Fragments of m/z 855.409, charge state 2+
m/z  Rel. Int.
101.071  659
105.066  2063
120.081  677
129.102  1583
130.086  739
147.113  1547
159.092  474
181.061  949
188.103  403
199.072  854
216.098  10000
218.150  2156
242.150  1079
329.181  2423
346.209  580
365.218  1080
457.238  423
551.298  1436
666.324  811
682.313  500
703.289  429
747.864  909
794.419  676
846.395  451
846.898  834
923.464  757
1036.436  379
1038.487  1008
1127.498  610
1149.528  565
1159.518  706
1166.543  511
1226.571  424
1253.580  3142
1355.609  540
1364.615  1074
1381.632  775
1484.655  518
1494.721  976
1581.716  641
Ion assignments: imm Q at 101.071, imm F at 120.081, y1-H2O at 129.102, y1-NH3 at 130.086, y1 at 147.113, imm W at 159.092, a2 at 188.103, b2-NH3 at 199.072, b2 at 216.098, y2 at 218.150, QL internal at 242.150, b3 at 329.181, y3 at 365.218, b4 at 457.238, y4 at 551.298, y5 at 666.324, y11-H2O^2+ at 682.313, y12^2+ at 747.864, y6 at 794.419, precursor-NH3^2+ at 846.898, y7 at 923.464, y8 at 1038.487, y9-NH3 at 1149.528, b10 at 1159.518, y9 at 1166.543, y10 at 1253.580, y11-NH3 at 1364.615, y11 at 1381.632, y12 at 1494.721
Best candidate: SQLQSQDEKDWFAK
Confidence in the match: very strong, 99%
Mods: none
Molecular formula: C75H112N20O26
Theoretical neutral mass: 1708.8057 Da
Intensity explained: 84%
Precursor neutral mass: 1708.803 Da
Stretches of unproven order: S1-Q2
Probably mixed in: KPEEVDDEVFYSPR, 2+, precursor 855.40. Ions: y9 at 1127.498, y10 at 1226.571, y11 at 1355.609, y12 at 1484.655

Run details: The material is from Homo sapiens. Sample details: material: liver tissue; method: LC-MS/MS, Q Exactive HF. Fragmentation was done with HCD.